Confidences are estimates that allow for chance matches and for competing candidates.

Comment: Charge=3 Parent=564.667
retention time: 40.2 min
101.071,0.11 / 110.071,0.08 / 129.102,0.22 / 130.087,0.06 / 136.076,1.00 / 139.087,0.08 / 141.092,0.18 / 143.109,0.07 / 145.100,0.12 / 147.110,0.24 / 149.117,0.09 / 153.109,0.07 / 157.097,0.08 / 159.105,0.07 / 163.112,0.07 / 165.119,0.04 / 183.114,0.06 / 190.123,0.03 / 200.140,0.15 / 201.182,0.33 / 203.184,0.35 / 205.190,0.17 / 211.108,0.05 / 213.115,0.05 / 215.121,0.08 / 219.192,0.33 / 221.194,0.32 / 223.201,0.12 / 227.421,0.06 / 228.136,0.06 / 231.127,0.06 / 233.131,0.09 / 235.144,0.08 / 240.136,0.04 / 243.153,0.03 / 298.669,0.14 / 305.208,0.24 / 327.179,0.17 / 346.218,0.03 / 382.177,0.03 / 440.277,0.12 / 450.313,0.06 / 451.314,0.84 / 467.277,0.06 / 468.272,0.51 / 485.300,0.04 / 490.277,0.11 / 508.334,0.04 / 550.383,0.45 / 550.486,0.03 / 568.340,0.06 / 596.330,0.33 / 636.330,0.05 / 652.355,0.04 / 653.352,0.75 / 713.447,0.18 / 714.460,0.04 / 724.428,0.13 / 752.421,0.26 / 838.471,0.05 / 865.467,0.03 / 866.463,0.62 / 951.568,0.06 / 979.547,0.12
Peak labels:
m/z 451.314: y1 +K[iTRAQ8plex]
m/z 550.383: y2 +V
m/z 713.447: y3 +Y
m/z 468.272: b1 +[iTRAQ8plex]-Y
m/z 596.330: b2 +Q
m/z 653.352: b3 +G
m/z 752.421: b4 +V
m/z 866.463: b5 +N
m/z 979.547: b6 +L
m/z 636.330: b3-NH3
m/z 440.277: a1
m/z 568.340: a2
m/z 724.428: a4
m/z 838.471: a5
m/z 129.102: int(GV-CO)
m/z 157.097: int(GV)
m/z 101.071: imm(Q)
m/z 136.076: imm(Y)
Match: [iTRAQ8plex]-YQGVNLYVK[iTRAQ8plex] (prob. 99%)
Modifications: an iTRAQ 8-plex tag on the N-terminus and an iTRAQ 8-plex tag on K9 | Chemical formula: C65[13C]14H126N18[15N]2O20 | Calculated monoisotopic mass: 1690.9868 Da | Explained intensity: 55% | Cleavages seen: 8 of 8 | Precursor neutral mass: 1690.979 Da | Order not fixed by the main ion series: none

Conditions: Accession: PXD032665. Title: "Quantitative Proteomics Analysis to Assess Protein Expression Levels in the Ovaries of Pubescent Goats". The sample is from Capra hircus. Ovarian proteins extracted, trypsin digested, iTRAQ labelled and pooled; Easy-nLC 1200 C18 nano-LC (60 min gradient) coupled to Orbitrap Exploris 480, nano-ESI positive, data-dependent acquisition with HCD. Recorded for this sample: strain: Anhui white goat; material: ovary; itraq mix: prepubertal and pubertal ovaries. Proteins were cut into peptides with trypsin.